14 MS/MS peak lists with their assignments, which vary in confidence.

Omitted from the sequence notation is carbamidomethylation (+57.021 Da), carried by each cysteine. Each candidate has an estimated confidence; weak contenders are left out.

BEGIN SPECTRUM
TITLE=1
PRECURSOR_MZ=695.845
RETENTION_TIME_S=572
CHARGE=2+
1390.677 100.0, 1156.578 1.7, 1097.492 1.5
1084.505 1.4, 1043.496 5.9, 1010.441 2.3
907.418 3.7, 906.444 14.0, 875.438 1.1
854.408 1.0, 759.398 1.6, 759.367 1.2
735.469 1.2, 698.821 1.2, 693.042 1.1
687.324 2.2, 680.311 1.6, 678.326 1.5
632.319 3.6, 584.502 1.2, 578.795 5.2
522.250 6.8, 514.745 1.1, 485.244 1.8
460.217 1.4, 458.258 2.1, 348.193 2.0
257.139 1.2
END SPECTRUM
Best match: AYLHFNENVQR
Conf.: 85%
Mods: none
Bonds covered: 4 of 10
Fragment annotation: precursor at 1390.677, y7 at 906.444, y8++ at 522.250, y8 at 1043.496, y9++ at 578.795, b5 at 632.319, precursor-NH3++ at 687.324, b3 at 348.193, b4 at 485.244, y9 at 1156.578, y6 at 759.367

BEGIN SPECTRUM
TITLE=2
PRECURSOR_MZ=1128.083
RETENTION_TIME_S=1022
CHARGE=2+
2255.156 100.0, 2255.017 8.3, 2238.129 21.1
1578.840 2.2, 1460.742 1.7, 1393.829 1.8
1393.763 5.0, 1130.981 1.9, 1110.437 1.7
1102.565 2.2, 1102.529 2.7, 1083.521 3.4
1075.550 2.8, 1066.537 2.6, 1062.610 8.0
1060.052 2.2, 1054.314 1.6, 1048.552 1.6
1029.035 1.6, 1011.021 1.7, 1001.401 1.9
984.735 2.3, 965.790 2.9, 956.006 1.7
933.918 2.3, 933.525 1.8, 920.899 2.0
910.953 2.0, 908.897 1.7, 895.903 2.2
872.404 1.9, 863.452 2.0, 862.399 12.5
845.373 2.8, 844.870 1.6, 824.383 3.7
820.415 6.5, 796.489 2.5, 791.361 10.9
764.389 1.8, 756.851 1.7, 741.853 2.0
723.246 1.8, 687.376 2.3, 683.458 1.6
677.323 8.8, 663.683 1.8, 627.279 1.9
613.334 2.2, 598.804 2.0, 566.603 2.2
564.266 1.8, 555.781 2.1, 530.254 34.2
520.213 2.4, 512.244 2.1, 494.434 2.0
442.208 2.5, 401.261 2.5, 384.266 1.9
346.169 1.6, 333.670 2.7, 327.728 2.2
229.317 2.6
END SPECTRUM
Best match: VLLSVLGNHQGAGFANFPSQQA
Conf.: 90%
Mods: none
Bonds covered: 7 of 21
Fragment annotation: precursor at 2255.156, y5 at 530.254, y8 at 862.399, y7 at 791.361, y6 at 677.323, b14 at 1393.763, y8-NH3 at 845.373, b8 at 796.489, b16 at 1578.840, y5-H2O at 512.244, b17++ at 863.452, y17++ at 872.404, b20-NH3++ at 1011.021, y3 at 346.169

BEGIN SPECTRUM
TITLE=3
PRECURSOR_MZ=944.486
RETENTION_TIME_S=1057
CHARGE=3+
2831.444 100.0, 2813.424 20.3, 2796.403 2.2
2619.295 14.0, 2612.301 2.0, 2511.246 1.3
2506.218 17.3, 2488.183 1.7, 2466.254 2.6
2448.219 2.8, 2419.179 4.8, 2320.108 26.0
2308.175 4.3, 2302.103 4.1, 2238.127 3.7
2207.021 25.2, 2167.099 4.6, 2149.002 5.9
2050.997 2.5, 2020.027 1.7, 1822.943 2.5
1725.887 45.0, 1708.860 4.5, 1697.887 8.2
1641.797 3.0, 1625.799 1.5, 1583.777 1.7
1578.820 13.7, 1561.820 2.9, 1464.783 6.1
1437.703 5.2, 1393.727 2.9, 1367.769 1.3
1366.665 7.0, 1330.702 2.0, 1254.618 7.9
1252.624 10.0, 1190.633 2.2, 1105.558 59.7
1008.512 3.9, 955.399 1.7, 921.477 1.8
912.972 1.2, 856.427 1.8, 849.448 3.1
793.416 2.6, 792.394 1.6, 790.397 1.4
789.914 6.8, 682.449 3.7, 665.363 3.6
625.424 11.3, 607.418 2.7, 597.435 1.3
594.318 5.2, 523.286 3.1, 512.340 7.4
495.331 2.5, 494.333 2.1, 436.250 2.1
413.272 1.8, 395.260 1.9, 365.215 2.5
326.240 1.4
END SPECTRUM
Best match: VLLSVLGNHQGAGFANFPSQQAASAFAK as its M+1 isotope
Conf.: 65%
Competing matches: VLLSVLGN[+0.9840]HQGAGFANFPSQQAASAFAK, 15%; VLLSVLGNHQ[+0.9840]GAGFANFPSQQAASAFAK, 5%
Fragment annotation under the best match: y11 at 1105.558, b17 at 1725.887, b16 at 1578.820, b6 at 625.424, y12 at 1252.624, b5 at 512.340, y13 at 1366.665, b16++ at 789.914, b15 at 1464.783, y21 at 2149.002, y14 at 1437.703, y6 at 594.318, b17-NH3 at 1708.860, b23 at 2308.175, y23-NH3 at 2302.103, y10 at 1008.512, b7 at 682.449, y7 at 665.363, y5 at 523.286, y16 at 1641.797, b16-NH3 at 1561.820, b14 at 1393.727, b25-H2O at 2448.219, b6-H2O at 607.418, b25 at 2466.254, y8 at 793.416, b18 at 1822.943, y3 at 365.215, y4 at 436.250, b5-H2O at 494.333, b4-H2O at 395.260, b4 at 413.272, y9 at 921.477, b20-H2O at 2020.027, y25-NH3 at 2488.183, b3 at 326.240

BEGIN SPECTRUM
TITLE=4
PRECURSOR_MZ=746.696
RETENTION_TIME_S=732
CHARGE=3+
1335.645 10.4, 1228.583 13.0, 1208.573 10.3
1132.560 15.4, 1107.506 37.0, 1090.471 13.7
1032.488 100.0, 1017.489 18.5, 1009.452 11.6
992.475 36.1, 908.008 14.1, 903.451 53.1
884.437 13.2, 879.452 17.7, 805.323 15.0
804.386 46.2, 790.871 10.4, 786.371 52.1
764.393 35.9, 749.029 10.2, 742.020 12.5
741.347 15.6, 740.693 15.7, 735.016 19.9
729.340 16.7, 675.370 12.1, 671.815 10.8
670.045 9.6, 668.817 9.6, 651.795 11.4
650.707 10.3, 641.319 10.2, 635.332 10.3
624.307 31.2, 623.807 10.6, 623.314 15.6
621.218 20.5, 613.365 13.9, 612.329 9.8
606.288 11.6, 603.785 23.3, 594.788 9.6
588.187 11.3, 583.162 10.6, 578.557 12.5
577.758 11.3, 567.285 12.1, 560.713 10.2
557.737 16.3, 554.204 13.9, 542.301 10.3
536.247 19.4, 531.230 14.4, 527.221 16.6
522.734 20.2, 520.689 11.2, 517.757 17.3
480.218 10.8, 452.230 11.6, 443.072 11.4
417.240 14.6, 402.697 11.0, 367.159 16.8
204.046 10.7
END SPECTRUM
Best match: QGPTSVAYVEVN[+0.9840]NNSM[+15.9949]LNVGK
Conf.: 90%
Mods: deamidation on N12 and oxidation on M16
Bonds covered: 9 of 20
Fragment annotation: b10 at 1032.488, b9 at 903.451, b8-H2O at 786.371, b8 at 804.386, y10 at 1107.506, y9 at 992.475, y7 at 764.393, y11++ at 603.785, b4-NH3 at 367.159, precursor-H2O+++ at 740.693, b7-H2O at 623.314, y4 at 417.240, y6-CH4SO at 613.365, y10-NH3 at 1090.471, y16++ at 884.437, b12-H2O at 1228.583, y14-NH3++ at 790.871, b7 at 641.319, y11-H2O++ at 594.788

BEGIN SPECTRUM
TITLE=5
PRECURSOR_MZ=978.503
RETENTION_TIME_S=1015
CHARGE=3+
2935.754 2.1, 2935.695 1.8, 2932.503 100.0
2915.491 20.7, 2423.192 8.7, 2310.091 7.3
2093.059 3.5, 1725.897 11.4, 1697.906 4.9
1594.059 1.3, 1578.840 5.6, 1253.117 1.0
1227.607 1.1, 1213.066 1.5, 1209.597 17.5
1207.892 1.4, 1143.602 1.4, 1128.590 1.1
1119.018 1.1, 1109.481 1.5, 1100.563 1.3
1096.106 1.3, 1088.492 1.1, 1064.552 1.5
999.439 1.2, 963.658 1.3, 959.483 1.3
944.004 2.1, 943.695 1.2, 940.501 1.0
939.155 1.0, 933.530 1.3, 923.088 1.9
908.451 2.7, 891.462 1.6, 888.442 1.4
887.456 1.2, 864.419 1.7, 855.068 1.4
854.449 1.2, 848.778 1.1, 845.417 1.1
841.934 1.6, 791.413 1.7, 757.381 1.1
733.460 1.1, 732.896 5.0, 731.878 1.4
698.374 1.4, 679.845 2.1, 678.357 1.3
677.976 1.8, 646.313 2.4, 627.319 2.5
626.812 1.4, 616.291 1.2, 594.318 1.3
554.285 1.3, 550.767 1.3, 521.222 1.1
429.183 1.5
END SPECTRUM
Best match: no reliable match

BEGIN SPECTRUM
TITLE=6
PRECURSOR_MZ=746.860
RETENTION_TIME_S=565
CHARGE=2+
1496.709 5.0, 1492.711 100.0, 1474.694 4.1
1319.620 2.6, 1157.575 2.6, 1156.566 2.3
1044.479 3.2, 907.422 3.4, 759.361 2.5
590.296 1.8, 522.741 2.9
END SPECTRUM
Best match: TAYLHFN[+0.9840]ENVQR
Conf.: 30%
Competing matches: TAYLHFNEN[+0.9840]VQR, 30%; TAYLHFNENVQ[+0.9840]R, 20%
Positional isomers that this scan does not fully resolve.
Fragment annotation under the best match: precursor at 1492.711, y7 at 907.422, y8 at 1044.479, y8++ at 522.741, y9 at 1157.575

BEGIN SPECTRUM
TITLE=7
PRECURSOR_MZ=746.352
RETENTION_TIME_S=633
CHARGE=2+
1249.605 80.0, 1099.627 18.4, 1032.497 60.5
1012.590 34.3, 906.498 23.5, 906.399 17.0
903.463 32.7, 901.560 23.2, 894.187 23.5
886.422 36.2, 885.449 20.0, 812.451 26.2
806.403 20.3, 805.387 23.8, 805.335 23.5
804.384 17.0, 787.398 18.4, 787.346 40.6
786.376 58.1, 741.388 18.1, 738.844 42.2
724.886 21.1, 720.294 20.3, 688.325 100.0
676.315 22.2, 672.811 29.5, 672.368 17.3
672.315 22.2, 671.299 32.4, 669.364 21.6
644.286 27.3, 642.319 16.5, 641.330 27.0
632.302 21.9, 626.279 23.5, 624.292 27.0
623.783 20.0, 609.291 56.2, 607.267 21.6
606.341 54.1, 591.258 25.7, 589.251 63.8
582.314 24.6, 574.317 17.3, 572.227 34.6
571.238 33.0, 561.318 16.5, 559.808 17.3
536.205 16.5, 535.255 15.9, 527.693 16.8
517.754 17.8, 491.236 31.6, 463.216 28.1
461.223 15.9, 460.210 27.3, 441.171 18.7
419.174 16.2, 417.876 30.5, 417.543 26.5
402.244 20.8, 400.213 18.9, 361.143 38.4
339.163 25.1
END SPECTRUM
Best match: QGPTSVAYVEVNNN
Conf.: 80%
Fragment annotation: y6 at 688.325, y5 at 589.251, b10 at 1032.497, b8-H2O at 786.376, y3 at 361.143, b9-NH3 at 886.422, y5-NH3 at 572.227, y5-H2O at 571.238, b9 at 903.463, y6-NH3 at 671.299, internal AYVE at 463.216, y4 at 460.210, b7-NH3 at 624.292, b7 at 641.330, b9-H2O at 885.449, b8 at 804.384

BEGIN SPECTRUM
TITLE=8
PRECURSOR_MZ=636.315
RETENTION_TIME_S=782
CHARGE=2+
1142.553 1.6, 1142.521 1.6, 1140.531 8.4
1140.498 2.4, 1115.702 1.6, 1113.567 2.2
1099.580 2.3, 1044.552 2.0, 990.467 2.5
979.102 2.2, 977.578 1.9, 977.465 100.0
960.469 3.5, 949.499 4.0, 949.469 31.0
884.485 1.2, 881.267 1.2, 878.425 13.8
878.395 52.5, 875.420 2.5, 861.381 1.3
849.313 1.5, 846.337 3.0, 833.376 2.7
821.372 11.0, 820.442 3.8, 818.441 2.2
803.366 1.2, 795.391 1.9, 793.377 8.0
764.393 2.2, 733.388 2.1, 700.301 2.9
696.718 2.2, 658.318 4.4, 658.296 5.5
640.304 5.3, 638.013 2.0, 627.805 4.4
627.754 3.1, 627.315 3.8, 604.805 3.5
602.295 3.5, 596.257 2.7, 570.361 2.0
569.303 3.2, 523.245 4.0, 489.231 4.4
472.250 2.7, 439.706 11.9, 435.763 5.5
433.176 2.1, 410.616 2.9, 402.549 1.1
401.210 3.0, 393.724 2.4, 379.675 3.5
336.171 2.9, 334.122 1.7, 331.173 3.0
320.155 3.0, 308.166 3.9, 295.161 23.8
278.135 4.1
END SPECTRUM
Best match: RTVDEGYGVYL
Conf.: 99%
Mods: none
Bonds covered: 6 of 10
Fragment annotation: b9 at 977.465, b8 at 878.395, a9 at 949.469, y2 at 295.161, b8++ at 439.706, b7 at 821.372, b10 at 1140.531, a7 at 793.377, b6-H2O at 640.304, b9++ at 489.231, precursor-NH3++ at 627.805, b6 at 658.318, precursor-H2O++ at 627.315, b4 at 472.250, b8-NH3 at 861.381, b7-H2O at 803.366

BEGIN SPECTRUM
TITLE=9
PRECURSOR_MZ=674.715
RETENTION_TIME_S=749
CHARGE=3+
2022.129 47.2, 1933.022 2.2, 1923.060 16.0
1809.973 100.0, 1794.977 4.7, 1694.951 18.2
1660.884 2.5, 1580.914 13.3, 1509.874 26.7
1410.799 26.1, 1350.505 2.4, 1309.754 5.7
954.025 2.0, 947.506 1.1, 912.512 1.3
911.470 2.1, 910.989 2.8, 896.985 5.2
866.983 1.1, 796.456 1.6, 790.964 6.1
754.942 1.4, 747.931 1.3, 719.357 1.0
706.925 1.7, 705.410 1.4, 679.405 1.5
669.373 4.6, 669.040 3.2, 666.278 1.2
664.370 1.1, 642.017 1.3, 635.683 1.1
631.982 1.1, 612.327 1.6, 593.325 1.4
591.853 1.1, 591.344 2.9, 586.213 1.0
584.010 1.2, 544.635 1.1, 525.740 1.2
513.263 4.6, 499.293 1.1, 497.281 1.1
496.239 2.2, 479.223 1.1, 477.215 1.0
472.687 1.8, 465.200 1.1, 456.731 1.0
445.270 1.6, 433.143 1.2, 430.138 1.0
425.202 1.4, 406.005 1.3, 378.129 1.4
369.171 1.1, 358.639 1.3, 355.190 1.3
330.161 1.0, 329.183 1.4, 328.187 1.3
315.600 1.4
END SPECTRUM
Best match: VLDNAVTQIRPLQQ[+0.9840]QGIK
Conf.: 45%
Competing matches: VLDNAVTQIRPLQ[+0.9840]QQGIK, 40%; VLDNAVTQIRPLQQQ[+0.9840]GIK, 5%
Positional isomers that this scan does not fully resolve.
Fragment annotation under the best match: y16 at 1809.973, precursor at 2022.129, y13 at 1509.874, y12 at 1410.799, y15 at 1694.951, y17 at 1923.060, y14 at 1580.914, y14++ at 790.964, y11 at 1309.754, y16-NH3++ at 896.985, precursor-NH3+++ M+1 at 669.373, b5 at 513.263, precursor-NH3+++ at 669.040, y10++ at 591.344, b5-NH3 at 496.239, b6 at 612.327, y4 at 445.270, internal VTQ at 329.183, b4-NH3 at 425.202, y8 at 912.512, b3 at 328.187

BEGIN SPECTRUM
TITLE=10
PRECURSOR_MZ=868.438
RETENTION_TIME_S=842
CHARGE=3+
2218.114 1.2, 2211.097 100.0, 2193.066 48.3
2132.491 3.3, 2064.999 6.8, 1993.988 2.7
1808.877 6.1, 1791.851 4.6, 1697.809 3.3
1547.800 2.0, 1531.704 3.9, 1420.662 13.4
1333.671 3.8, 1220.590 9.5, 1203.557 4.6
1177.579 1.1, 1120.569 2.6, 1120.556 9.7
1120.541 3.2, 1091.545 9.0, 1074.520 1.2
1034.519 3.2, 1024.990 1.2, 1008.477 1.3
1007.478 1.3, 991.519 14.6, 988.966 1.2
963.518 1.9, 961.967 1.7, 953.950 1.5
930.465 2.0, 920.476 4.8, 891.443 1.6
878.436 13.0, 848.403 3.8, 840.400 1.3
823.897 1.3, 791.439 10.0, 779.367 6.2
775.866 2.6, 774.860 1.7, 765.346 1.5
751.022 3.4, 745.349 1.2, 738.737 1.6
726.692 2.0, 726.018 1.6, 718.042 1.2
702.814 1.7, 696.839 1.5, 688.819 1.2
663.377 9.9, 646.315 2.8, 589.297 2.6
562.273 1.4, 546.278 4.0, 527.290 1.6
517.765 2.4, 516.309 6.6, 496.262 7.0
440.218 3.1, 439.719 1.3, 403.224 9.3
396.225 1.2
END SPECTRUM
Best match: IRGQVKN[+0.9840]PGYPQSEGLLGECMIR
Conf.: 30%
Competing matches: IRGQVKNPGYPQSEGLLGECMIR as its M+1 isotope, 20%; IRGQ[+0.9840]VKNPGYPQSEGLLGECMIR, 15%
The extra dalton could be deamidation or an isotope peak.
Fragment annotation under the best match: y8 at 991.519, y7 at 878.436, y8++ at 496.262, y10++ at 589.297, y12++ at 696.839, y6 at 765.346, y7++ at 439.719, y10 at 1177.579

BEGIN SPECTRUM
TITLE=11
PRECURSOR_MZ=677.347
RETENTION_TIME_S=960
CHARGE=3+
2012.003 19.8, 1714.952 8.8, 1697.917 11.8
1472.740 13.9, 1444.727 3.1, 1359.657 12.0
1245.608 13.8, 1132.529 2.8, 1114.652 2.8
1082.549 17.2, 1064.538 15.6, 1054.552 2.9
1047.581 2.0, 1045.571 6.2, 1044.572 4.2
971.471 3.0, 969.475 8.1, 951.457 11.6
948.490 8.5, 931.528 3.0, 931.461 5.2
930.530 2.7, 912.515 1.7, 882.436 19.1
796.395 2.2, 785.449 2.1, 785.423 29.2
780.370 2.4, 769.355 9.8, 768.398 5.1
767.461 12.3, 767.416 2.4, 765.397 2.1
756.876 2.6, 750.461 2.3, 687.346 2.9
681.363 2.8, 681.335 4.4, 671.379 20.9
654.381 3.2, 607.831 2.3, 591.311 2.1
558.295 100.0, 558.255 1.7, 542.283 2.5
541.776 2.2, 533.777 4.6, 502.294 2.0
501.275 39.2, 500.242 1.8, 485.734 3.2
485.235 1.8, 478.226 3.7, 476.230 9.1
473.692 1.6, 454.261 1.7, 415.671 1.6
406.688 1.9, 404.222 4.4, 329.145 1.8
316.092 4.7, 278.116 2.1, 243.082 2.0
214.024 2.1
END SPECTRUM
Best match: AN[-17.0265]M[+15.9949]PDKIISLYNIGPAASR
Conf.: 70%
Fragment annotation: y6 at 558.295, y5 at 501.275, y8 at 785.423, y7 at 671.379, b8 at 882.436, b10 at 1082.549, b10-H2O at 1064.538, b13 at 1472.740, b11 at 1245.608, b12 at 1359.657, y16-NH3 at 1697.917, b9-H2O at 951.457, b7 at 769.355, b9-H2O++ at 476.230, y16 at 1714.952, y9 at 948.490, b9 at 969.475, y9-NH3 at 931.461, y8-NH3 at 768.398, b3 at 316.092, y4 at 404.222, internal SLYN at 478.226, internal PDKIIS at 654.381, a10 at 1054.552, b14-NH3++ at 756.876, y8-H2O at 767.416, b10++ at 541.776, b14++ at 765.397, b9++ at 485.235, internal PDKI at 454.261

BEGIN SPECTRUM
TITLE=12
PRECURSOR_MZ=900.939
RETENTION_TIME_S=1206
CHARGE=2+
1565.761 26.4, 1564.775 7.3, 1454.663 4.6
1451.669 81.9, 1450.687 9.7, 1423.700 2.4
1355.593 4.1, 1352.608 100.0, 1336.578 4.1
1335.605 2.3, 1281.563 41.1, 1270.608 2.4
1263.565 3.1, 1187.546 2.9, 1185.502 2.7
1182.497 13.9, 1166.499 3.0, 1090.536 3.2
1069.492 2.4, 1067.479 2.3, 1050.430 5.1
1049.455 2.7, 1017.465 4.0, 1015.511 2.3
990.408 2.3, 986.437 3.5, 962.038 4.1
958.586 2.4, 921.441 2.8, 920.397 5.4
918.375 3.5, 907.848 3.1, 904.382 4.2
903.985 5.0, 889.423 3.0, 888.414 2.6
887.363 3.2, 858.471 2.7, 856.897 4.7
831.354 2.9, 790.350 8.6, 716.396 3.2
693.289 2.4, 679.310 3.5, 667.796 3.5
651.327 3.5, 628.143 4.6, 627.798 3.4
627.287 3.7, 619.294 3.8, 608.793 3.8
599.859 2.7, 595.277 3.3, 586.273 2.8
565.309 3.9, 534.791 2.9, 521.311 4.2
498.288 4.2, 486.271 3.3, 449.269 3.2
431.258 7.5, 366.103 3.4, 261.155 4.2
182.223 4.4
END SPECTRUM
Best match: YTLADGGGNAFDVAVIFA
Conf.: 80%
Fragment annotation: b14 at 1352.608, b15 at 1451.669, b13 at 1281.563, b12 at 1182.497, b16 at 1564.775, b10 at 920.397, b11-NH3 at 1050.430, y4 at 449.269, y7-H2O at 716.396, b13-H2O at 1263.565, b9-H2O at 831.354, b11-H2O at 1049.455, y15 at 1423.700, b11 at 1067.479, b14-NH3 at 1335.605

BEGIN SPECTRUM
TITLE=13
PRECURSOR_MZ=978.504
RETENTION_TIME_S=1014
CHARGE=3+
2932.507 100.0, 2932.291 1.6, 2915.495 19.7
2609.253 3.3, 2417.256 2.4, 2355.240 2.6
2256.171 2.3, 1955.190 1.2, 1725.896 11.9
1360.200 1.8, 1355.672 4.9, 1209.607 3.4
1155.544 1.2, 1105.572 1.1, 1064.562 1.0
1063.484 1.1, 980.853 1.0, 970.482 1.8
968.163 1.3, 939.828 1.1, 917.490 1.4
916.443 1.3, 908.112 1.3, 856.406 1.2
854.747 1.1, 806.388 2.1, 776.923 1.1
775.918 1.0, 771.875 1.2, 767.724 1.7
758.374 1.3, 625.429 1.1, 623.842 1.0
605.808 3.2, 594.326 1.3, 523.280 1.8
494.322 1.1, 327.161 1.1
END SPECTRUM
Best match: FLEQQN[+0.9840]QVLQTKWELLQQVDTSTR
Conf.: 10%
Competing matches: FLEQQNQVLQTKWELLQQVDTSTR as its M+1 isotope, 5%; FLEQQNQ[+0.9840]VLQTKWELLQQVDTSTR, 5%; FLEQQ[+0.9840]NQVLQTKWELLQQVDTSTR, 5%
Fragment annotation under the best match: b19 at 2355.240, b18 at 2256.171, y7 at 806.388, b8-H2O at 970.482, y8-H2O at 916.443, b17++ at 1064.562

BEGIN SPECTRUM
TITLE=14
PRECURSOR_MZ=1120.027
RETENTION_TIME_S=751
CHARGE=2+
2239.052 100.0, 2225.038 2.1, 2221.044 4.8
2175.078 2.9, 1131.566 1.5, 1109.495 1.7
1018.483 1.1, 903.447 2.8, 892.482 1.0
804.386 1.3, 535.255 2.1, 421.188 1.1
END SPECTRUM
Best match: QGPTSVAYVEVNN[+0.9840]N[+0.9840]SM[+15.9949]LNVGK
Conf.: 10%
Competing matches: QGPTSVAYVEVN[+0.9840]NN[+0.9840]SM[+15.9949]LNVGK, 10%; QGPTSVAYVEVN[+0.9840]N[+0.9840]NSM[+15.9949]LNVGK, 10%; QGPTSVAYVEVNN[+0.9840]NSM[+15.9949]LN[+0.9840]VGK, 10%
Positional isomers that this scan does not fully resolve.
Fragment annotation under the best match: precursor at 2239.052, b9 at 903.447, b11 at 1131.566, b8 at 804.386, y19-H2O++ at 1018.483

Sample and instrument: Digest: trypsin. The spectra come from timsTOF Pro, and fragmentation was by CID.